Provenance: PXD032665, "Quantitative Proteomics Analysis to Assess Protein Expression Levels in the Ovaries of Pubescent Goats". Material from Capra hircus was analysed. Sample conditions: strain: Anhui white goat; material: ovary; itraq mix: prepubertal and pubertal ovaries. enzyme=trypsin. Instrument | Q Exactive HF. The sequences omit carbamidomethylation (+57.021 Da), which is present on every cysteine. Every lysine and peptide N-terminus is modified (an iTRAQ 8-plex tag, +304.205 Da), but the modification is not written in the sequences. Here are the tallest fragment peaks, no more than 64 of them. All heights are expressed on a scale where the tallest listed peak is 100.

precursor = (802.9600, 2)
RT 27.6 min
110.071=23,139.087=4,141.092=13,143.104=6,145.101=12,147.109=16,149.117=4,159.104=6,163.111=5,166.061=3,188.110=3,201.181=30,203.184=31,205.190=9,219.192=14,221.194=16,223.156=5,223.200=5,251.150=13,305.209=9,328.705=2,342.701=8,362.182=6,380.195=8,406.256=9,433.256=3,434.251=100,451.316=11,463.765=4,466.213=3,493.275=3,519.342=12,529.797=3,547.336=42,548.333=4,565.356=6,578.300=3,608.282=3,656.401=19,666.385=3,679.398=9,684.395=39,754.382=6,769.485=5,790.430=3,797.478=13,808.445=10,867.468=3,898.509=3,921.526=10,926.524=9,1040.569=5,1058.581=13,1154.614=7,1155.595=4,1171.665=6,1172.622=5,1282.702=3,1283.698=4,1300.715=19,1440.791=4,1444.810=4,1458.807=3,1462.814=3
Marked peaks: 110.07 -> imm H, 223.16 -> int. IH-CO, 251.15 -> int. IH, 305.21 -> intact tag, 406.26 -> a1, 434.25 -> b1, 451.32 -> y1, 463.77 -> b5 2+, 493.28 -> int. IHLE, 519.34 -> a2, 529.80 -> y6 2+, 547.34 -> b2, 548.33 -> y2-NH3, 565.36 -> y2, 656.40 -> a3, 666.39 -> b3-H2O, 679.40 -> y3, 684.40 -> b3, 769.49 -> a4, 790.43 -> y4-H2O, 797.48 -> b4, 808.45 -> y4, 921.53 -> y5, 926.52 -> b5, 1040.57 -> b6, 1058.58 -> y6, 1154.61 -> b7, 1171.67 -> y7
Shortlist:
1. EIHLENNK - 99%
Mods: only the fixed ones
Calculated monoisotopic mass: 1603.9143 Da
Explained intensity: 59%
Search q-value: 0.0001
Order not shown by the fragments: none